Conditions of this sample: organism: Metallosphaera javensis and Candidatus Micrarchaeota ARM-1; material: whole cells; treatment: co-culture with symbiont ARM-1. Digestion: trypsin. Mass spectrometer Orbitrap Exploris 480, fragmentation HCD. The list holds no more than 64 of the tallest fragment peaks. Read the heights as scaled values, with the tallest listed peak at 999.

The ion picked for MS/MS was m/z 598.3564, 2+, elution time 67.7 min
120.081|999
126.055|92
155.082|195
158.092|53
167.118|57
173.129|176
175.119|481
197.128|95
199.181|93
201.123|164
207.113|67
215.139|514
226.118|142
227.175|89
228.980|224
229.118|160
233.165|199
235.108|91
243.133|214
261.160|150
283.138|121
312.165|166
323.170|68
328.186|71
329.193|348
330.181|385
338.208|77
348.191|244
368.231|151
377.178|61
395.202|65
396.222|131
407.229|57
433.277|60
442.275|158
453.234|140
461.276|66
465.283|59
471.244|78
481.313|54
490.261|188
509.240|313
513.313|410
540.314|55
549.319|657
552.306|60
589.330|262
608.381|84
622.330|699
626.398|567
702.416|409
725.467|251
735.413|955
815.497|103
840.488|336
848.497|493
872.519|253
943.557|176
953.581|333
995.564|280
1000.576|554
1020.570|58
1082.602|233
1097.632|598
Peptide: EILDVLAIPGR
Reliability: very high
Mods: none
Precursor error: +0.9 ppm
Share of listed intensity explained: 28%
Cleavages seen: 8 of 10
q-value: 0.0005
Precursor neutral mass: 1194.698 Da
Annotated peaks:
120.081|999 (n/a)
126.055|92 (n/a)
155.082|195 (n/a)
158.092|53 (y1-17)
167.118|57 (n/a)
173.129|176 (n/a)
175.119|481 (y1)
197.128|95 (n/a)
199.181|93 (n/a)
201.123|164 (n/a)
207.113|67 (n/a)
215.139|514 (a2)
226.118|142 (n/a)
227.175|89 (n/a)
228.980|224 (n/a)
229.118|160 (n/a)
233.165|199 (n/a)
235.108|91 (n/a)
243.133|214 (b2)
261.160|150 (n/a)
283.138|121 (n/a)
312.165|166 (y3-17)
323.170|68 (n/a)
328.186|71 (internal-LDV)
329.193|348 (y3)
330.181|385 (n/a)
338.208|77 (b3-18)
348.191|244 (n/a)
368.231|151 (n/a)
377.178|61 (n/a)
395.202|65 (n/a)
396.222|131 (n/a)
407.229|57 (n/a)
433.277|60 (n/a)
442.275|158 (y4)
453.234|140 (b4-18)
461.276|66 (n/a)
465.283|59 (n/a)
471.244|78 (b4)
481.313|54 (n/a)
490.261|188 (n/a)
509.240|313 (n/a)
513.313|410 (y5)
540.314|55 (n/a)
549.319|657 (n/a)
552.306|60 (b5-18)
589.330|262 (n/a)
608.381|84 (n/a)
622.330|699 (n/a)
626.398|567 (y6)
702.416|409 (n/a)
725.467|251 (y7)
735.413|955 (n/a)
815.497|103 (n/a)
840.488|336 (y8)
848.497|493 (n/a)
872.519|253 (n/a)
943.557|176 (n/a)
953.581|333 (y9)
995.564|280 (n/a)
1000.576|554 (n/a)
1020.570|58 (n/a)
1082.602|233 (n/a)
1097.632|598 (n/a)